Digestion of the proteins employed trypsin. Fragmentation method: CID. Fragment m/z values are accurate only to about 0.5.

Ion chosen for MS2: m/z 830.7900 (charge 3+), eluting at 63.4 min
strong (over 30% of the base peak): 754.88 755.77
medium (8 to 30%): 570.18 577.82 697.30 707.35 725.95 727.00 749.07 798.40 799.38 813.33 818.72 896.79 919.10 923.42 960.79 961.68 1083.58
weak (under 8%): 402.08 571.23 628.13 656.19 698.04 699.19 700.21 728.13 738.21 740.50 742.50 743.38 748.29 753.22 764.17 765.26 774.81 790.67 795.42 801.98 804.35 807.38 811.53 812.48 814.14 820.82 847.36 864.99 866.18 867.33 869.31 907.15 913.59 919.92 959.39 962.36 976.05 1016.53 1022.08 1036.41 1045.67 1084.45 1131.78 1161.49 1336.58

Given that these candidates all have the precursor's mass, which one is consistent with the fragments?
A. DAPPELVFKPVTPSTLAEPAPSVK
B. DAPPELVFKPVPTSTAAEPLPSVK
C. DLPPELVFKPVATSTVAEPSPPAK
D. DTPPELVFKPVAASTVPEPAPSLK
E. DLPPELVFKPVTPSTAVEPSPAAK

Answer: E
b and y ions that find a matching peak: 7 for A, 4 for B, 9 for C, 3 for D and 17 for E.

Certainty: firm
Peak identities: y6 at 570.18 | y7 at 699.19 | y8 at 798.40 | y9 at 869.31 | y12++ at 577.82 | y13++ at 628.13 | y18++ at 913.59 | y21++ at 1083.58 | y22++ at 1131.78 | y22+++ at 754.88 | b7 at 764.17 | b15++ at 811.53 | b17++ at 896.79 | b18++ or y19-H2O++ at 960.79 | y8 isotope at 799.38